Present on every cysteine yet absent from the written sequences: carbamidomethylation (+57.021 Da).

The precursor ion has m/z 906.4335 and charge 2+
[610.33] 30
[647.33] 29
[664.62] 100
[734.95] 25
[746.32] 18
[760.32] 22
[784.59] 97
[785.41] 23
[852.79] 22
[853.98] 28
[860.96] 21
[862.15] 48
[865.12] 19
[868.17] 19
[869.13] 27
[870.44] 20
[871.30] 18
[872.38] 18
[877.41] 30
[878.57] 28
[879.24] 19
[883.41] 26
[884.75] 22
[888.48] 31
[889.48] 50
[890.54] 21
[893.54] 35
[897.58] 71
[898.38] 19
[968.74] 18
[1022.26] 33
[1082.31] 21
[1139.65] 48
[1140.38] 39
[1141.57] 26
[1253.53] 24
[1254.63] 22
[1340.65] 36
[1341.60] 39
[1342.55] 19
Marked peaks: {"784.59": "y14^2", "897.58": "p-H2O^2", "1340.65": "y12", "893.54": "y8", "1022.26": "y9", "647.33": "y6", "734.95": "y13^2", "1253.53": "y11", "1254.63": "y11 13C", "746.32": "y7"}
Ranking:
1. EDVKSCAEFVSGSQLR, very strong
PTMs: only the fixed ones
Precursor mass error: +0.3 ppm
Backbone bonds with an ion: 8 of 15
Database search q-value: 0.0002
From protein: ATP synthase peripheral stalk subunit d, mitochondrial (Atp5pd, Q9DCX2)
Residues: 96-111
Species: Mus musculus
Precursor neutral mass: 1810.852 Da
Stretches of unproven order: E1-D2, C6-A7, S11-R16

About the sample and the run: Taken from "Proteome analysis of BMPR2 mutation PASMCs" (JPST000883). The sample under study is from Mus musculus. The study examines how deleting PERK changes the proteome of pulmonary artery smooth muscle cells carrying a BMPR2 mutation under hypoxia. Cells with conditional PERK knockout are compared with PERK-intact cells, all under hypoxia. Sample conditions: material: pulmonary artery smooth muscle cells; genotype: BMPR2 mutant, PERK conditional knockout; treatment: hypoxia. The enzyme used for digestion was trypsin. Run on Orbitrap Fusion ETD. Fragment masses are of low resolution, good to about 0.5 m/z.